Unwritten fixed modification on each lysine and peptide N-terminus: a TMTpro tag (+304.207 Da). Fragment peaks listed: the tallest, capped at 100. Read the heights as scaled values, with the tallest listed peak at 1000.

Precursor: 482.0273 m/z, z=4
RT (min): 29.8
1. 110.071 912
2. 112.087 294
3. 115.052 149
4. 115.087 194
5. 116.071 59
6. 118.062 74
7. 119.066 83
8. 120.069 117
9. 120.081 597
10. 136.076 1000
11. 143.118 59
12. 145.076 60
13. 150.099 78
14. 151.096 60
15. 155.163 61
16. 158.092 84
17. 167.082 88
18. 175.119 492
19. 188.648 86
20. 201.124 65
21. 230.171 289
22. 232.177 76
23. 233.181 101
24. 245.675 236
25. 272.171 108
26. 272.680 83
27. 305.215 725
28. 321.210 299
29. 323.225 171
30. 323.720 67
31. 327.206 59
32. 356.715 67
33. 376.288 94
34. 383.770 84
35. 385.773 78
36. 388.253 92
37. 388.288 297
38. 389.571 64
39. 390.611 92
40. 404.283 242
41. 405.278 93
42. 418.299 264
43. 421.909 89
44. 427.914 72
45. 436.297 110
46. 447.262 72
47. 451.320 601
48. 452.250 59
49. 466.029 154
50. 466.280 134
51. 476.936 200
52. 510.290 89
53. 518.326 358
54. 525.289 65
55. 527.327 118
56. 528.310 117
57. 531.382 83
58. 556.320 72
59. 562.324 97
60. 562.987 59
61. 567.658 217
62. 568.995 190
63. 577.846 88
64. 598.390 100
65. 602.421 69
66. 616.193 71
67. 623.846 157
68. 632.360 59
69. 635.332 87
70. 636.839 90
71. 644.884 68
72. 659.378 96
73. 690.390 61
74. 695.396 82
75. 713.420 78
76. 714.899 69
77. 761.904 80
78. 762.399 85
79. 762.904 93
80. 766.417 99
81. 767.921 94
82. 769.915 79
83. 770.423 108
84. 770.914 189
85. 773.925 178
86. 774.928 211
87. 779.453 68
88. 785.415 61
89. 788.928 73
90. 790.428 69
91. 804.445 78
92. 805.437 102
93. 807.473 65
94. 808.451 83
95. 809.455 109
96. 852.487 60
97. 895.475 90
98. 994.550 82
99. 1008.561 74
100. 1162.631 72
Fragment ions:
* 451.320 = y_1 +K
* 598.390 = y_2 +F
* 713.420 = y_3 +D
* 528.310 = y_6²⁺ +SVR
* 577.846 = y_7²⁺ +V
* 659.378 = y_8²⁺ +Y
* 452.250 = b_1 +M(+15.99)
* 466.029 = precursor-CH4SO⁴⁺
* 112.087 = R-NH3 immonium
* 120.081 = F immonium
* 136.076 = Y immonium
* 305.215 = whole tag
* 466.280 = precursor-CH4SO⁴⁺ M+1
ID: M(+15.99)RYVSVRDFK [99%]
Modified residues: oxidation on M1; Elemental formula: C74[13C]14H143N19[15N]4O22S; Precursor error: -2.5 ppm; Bond coverage: 7 of 9; Source protein: Activated RNA polymerase II transcriptional coactivator p15 (SUB1, P53999); Residues whose order the peaks leave open: S5-R7

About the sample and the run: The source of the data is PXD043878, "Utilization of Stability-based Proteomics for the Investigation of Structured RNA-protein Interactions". The sample derives from Homo sapiens. Conditions of this sample: strain: LNCaP; material: nuclear lysate. The peptides result from digestion with trypsin. Tandem mass spectra were obtained on Orbitrap Exploris 480 by means of HCD fragmentation.